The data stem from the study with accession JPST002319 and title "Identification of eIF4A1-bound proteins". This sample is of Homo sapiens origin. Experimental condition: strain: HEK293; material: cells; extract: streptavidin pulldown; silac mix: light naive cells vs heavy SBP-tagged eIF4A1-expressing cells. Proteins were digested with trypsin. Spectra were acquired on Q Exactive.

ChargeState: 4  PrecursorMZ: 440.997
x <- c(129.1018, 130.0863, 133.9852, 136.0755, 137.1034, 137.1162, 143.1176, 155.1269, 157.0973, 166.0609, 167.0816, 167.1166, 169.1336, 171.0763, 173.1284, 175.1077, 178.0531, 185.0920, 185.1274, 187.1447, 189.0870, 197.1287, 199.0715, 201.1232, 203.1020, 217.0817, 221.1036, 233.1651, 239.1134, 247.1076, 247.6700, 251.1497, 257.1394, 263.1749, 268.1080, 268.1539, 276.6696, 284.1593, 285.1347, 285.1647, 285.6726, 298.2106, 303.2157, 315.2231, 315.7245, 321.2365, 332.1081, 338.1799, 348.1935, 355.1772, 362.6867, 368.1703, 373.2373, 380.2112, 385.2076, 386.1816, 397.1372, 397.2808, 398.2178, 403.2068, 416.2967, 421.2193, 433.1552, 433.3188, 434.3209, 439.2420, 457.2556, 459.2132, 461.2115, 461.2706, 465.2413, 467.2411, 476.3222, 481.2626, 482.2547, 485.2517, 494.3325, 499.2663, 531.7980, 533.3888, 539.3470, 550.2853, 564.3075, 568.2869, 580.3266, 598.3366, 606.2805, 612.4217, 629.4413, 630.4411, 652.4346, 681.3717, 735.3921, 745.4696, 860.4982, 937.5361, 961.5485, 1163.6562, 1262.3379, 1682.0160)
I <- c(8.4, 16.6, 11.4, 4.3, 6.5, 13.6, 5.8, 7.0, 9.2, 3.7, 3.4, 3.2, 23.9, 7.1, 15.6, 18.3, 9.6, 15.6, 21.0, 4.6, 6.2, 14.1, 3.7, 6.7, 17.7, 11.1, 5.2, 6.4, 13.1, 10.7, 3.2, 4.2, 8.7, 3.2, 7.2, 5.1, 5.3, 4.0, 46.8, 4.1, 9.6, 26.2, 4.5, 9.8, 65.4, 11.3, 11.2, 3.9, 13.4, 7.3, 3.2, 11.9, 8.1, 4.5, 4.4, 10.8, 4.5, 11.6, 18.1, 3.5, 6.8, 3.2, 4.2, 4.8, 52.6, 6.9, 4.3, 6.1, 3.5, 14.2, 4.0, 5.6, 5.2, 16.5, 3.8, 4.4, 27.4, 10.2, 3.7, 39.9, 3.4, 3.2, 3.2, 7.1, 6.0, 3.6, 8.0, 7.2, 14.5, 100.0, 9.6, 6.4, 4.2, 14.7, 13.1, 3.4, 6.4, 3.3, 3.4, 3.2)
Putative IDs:
1) IFHTVTTTDDPVIR[Label:13C(6)15N(4)]K[Label:13C(6)15N(2)], probability 99%
Mods: a heavy SILAC label on R14 and a heavy SILAC label on K15; Monoisotopic mass: 1759.9588 Da; Matched intensity: 41%; Cleavages seen: 12 of 14; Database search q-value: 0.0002; Organism: Homo sapiens; Observed mass: 1759.959 Da
Interpreted peaks: 155.1269: y1; 321.2365: y2; 434.3209: y3; 533.3888: y4; 630.4411: y5; 315.7245: y5++; 745.4696: y6; 373.2373: y6++; 860.4982: y7; 961.5485: y8; 531.7980: y9++; 398.2178: b3; 499.2663: b4; 598.3366: b5; 137.1162: y1-H2O; 380.2112: b3-H2O; 580.3266: b5-H2O; 681.3717: b6-H2O; 233.1651: a2; 332.1081: int TDD; 338.1799: int HTV; 368.1703: int FHT-H2O; 386.1816: int FHT; 433.1552: int TTDD; 476.3222: int PVIR[Label:13C(6)15N(4)]; 485.2517: int FHTV